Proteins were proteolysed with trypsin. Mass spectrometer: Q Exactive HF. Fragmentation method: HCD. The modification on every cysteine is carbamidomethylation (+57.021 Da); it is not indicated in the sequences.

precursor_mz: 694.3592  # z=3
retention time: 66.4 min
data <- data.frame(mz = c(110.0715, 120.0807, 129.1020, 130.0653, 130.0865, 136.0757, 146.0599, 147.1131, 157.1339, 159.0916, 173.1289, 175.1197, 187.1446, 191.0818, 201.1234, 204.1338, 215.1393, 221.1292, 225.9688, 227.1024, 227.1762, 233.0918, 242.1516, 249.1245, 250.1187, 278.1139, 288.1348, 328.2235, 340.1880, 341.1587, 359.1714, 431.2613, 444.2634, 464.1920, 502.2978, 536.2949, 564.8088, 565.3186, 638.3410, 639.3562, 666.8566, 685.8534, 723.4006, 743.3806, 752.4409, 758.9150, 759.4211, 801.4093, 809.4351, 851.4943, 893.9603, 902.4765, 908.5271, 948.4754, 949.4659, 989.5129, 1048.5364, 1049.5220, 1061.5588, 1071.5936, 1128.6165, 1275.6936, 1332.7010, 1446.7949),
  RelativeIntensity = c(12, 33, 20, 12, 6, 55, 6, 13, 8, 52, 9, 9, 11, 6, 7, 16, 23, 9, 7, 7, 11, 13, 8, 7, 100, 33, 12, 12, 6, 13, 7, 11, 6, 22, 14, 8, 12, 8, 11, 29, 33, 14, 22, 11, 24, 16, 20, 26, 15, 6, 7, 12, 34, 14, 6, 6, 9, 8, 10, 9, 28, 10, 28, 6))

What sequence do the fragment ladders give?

Given a precursor m/z of 694.3592 and a charge of 3+, the neutral mass equals 2080.056 Da.

y ladder as read from the C-terminus, with water plus a proton (19.018) as the base:
y1 147.1131: +128.0953 = K
y2 204.1338: +57.0207 = G
y? 431.2613: +227.1275 = a gap that could be A + R, or L/I + N, or Q + V
y? 502.2978: +71.0365 = A
y? 639.3562: +137.0584 = H
y? 752.4409: +113.0847 = L/I
y? 851.4943: +99.0534 = V
y? 908.5271: +57.0328 = G
y? 1071.5936: +163.0665 = Y
y? 1128.6165: +57.0229 = G
y? 1275.6936: +147.0771 = F
y? 1332.7010: +57.0074 = G
From the last y ion up to MH+: 748.36 = a gap (residues unknown)

We read the b series from the N-terminus, starting from a proton (1.007):
b2 278.1139: +277.1066 = a gap that could be N + Y
b3 464.1920: +186.0781 = W

Between the cleavages of b 464.1920 and y 1332.7010, by the precursor mass: 285.18 = a gap (residues unknown)

Partial sequence: <gap 277.1066>W<gap 285.18>GFGYGVLHA<gap 227.1275>GK. Each L may be isoleucine.

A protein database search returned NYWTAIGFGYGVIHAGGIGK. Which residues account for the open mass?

- NY: calculated 277.106, observed 277.1066
- TAI: calculated 285.169, observed 285.18
- GGI: calculated 227.127, observed 227.1275
Total: 2080.053 Da calculated, 2080.056 Da from the precursor.

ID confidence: almost certain
Matched peaks: 110.0715: Imm-H, 120.0807: Imm-F, 129.1020: y1-H2O, 130.0865: y1-NH3, 136.0757: Imm-Y, 147.1131: y1, 159.0916: Imm-W, 204.1338: y2, 242.1516: int AIG, 250.1187: a2, 278.1139: b2, 288.1348: int WT, 341.1587: int WTA-H2O, 359.1714: int WTA, 431.2613: y5, 464.1920: b3, 502.2978: y6, 536.2949: y11^2+, 564.8088: y12^2+, 638.3410: y13^2+, 639.3562: y7, 666.8566: y14^2+, 723.4006: y15^2+, 752.4409: y8, 758.9150: y16^2+, 759.4211: y16^2+ M+1, 809.4351: y17^2+, 851.4943: y9, 893.9603: y18-NH3^2+, 902.4765: y18^2+, 908.5271: y10, 1071.5936: y11, 1128.6165: y12, 1275.6936: y13, 1332.7010: y14